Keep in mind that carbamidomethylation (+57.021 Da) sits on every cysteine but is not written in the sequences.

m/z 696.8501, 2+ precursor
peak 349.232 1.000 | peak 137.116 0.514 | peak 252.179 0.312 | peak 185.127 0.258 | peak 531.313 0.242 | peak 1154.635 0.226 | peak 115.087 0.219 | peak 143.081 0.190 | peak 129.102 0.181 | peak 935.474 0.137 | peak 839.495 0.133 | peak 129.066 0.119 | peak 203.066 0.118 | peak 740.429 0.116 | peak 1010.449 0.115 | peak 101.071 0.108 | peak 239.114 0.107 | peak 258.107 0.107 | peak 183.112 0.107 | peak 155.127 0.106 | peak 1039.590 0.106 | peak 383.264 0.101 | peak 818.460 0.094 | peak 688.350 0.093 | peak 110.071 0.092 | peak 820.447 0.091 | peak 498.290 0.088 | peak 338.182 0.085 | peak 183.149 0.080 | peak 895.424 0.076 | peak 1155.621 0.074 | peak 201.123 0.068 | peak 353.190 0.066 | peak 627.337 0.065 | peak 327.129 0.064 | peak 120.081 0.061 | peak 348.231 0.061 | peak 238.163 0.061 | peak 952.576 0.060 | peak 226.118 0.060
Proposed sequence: AADSLDTCPIPPK[+8.0142]
Estimated probability: 99%
Next best: none in contention
Precursor error: +0.7 ppm
Backbone bonds with an ion: 7 of 12
Source protein: Zinc finger protein 512B (ZNF512B, Q96KM6)
Species: Homo sapiens
Observed mass: 1391.686 Da
Residues whose order the peaks leave open: S4-L5, T7-I10
Ions assigned: 115.087: a2; 137.116: y1-H2O; 143.081: b2; 155.127: y1; 252.179: y2; 258.107: b3; 327.129: b4-H2O; 349.232: y3; 820.447: y7; 935.474: y8

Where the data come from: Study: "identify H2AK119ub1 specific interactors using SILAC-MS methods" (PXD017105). Sample: Homo sapiens. Sample conditions: strain: HEK293T; material: nuclear extract pull-down; extract: mononucleosome pull-down, in-gel digest; bait: H2AK119ub1 mononucleosome and unmodified H2A mononucleosome mixed. The digest was prepared with trypsin. Fragmentation was carried out by HCD, with Q Exactive as the instrument.